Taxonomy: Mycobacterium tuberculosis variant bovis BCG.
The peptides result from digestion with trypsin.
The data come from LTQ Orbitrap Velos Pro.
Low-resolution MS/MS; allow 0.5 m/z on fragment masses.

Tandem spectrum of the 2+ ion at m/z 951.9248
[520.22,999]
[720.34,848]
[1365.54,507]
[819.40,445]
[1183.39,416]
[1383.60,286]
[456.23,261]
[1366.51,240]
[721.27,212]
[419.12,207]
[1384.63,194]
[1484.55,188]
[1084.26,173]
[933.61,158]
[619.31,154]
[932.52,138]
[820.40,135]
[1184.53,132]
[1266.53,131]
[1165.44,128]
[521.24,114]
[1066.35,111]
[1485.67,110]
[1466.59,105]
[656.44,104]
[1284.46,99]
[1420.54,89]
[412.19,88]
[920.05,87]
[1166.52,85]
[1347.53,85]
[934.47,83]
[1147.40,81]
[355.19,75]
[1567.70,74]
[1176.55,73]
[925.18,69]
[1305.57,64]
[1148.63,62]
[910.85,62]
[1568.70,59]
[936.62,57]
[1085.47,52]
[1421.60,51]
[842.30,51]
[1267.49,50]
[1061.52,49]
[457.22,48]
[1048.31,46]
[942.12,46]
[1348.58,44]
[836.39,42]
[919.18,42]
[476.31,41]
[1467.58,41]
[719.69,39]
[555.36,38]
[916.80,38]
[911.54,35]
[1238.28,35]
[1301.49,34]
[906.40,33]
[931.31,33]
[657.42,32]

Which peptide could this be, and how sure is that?
M(+15.99)STFDEDEIVTVTPM(+15.99)R
Est. probability: 0.99

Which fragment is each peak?
y(3) at 419.12, y(4) at 520.22, y(4) iso1 at 521.24, y(5) at 619.31, y(6) at 720.34, y(6) iso1 at 721.27, y(7) at 819.40, y(7) iso1 at 820.40, b(7) at 842.30, y(8) at 932.52, y(9) at 1061.52, b(9)-18 at 1066.35, b(9) at 1084.26, b(10)-18 at 1165.44, b(10)-18 iso1 at 1166.52, y(10) at 1176.55, b(10) at 1183.39, b(10) iso1 at 1184.53, b(11)-18 at 1266.53, b(11) at 1284.46, y(11) at 1305.57, b(12)-18 at 1365.54, b(12)-18 iso1 at 1366.51, b(12) at 1383.60, b(12) iso1 at 1384.63, y(12) at 1420.54, y(12) iso1 at 1421.60, b(13)-18 at 1466.59, b(13)-18 iso1 at 1467.58, b(13) at 1484.55, b(13) iso1 at 1485.67, y(13) at 1567.70, y(13) iso1 at 1568.70

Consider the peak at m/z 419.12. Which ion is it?
m/z 419.12 = y(3); the last 3 residues (PMR), charge 1+.

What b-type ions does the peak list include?
b7, b9, b10, b11, b12 and b13.

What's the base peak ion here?
Identity of m/z 520.22: y(4) - the last 4 residues (TPMR), charge 1+.